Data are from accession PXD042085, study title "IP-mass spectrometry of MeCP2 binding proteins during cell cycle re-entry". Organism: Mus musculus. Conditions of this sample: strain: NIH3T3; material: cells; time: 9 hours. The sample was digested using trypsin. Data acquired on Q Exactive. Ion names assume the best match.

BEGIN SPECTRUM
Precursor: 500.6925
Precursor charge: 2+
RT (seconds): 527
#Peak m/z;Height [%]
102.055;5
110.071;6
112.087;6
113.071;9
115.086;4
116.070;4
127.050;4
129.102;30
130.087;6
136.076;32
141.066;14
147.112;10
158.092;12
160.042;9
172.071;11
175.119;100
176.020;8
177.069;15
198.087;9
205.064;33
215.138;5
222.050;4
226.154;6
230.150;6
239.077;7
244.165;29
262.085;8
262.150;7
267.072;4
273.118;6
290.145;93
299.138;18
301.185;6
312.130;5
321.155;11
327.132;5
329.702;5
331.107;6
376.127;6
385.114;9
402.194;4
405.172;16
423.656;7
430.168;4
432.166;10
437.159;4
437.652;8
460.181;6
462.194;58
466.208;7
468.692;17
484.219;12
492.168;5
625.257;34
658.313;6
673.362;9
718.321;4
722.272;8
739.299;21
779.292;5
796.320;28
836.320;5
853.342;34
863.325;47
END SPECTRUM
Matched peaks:
imm R-NH3	112.087
imm Y	136.076
b2-CH4SO	141.066
y1-NH3	158.092
internal GN	172.071
y1	175.119
a2	177.069
b3-CH4SO	198.087
b2	205.064
b3	262.085
y2-NH3	273.118
y2	290.145
b4-CH4SO	312.130
b4	376.127
y3	405.172
y4	462.194
precursor-CH4SO++	468.692
y5	625.257
y6-NH3	722.272
y6	739.299
y7-NH3	779.292
y7	796.320
y8-NH3	836.320
y8	853.342
ID: M(ox)GGNYGDDR (prob. 99%)
Modified residues: oxidation on M1
Chemical formula: C38H57N13O17S
Monoisotopic mass: 999.3716 Da
Mass error: -1.2 ppm
Observed mass: 999.370 Da